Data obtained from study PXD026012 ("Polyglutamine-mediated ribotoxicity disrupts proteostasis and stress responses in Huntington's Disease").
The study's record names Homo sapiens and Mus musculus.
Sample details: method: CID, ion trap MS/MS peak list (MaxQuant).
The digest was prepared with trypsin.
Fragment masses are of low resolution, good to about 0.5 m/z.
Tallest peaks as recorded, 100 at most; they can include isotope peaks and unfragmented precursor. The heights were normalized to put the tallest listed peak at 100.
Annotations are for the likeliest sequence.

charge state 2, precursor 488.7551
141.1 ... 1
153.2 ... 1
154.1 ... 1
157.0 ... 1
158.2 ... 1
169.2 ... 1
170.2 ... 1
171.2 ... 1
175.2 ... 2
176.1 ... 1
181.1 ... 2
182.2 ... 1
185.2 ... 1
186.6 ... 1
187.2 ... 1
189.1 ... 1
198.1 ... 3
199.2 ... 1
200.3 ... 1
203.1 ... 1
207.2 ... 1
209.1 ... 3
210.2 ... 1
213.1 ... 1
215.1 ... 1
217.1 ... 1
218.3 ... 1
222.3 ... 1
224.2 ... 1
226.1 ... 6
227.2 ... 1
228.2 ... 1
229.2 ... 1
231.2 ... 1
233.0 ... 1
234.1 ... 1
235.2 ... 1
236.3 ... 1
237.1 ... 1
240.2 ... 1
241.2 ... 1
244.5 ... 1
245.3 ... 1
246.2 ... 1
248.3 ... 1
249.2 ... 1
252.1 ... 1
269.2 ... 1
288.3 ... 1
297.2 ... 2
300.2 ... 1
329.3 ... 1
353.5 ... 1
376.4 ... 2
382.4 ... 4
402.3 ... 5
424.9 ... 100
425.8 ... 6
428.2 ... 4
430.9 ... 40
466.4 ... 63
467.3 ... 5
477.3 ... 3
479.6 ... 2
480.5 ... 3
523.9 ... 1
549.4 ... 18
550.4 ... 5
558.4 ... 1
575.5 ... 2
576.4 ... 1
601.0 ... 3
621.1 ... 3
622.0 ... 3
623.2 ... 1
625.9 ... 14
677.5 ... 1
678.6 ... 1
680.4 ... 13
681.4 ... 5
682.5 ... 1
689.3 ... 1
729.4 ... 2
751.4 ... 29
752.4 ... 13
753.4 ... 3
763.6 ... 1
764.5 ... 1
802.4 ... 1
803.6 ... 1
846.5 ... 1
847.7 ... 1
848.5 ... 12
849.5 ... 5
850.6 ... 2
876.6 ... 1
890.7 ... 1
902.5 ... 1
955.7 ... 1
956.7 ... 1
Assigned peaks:
* 198.1 = a2
* 226.1 = b2
* 402.3 = y3
* 424.9 = y7++
* 428.2 = b4
* 549.4 = y4
* 550.4 = y4 isotope
* 680.4 = y5
* 681.4 = y5 isotope
* 751.4 = y6
* 752.4 = y6 isotope
* 848.5 = y7
* 849.5 = y7 isotope
Leading candidate: (+57.02)-APAMFNIR (0.85); else something unlisted (0.15)
Molecular formula: C43H69N13O11S
Calculated monoisotopic mass: 975.4960 Da
Cleavages seen: 5 of 7
Measured neutral mass: 975.496 Da
Order not fixed by the main ion series: N6-R8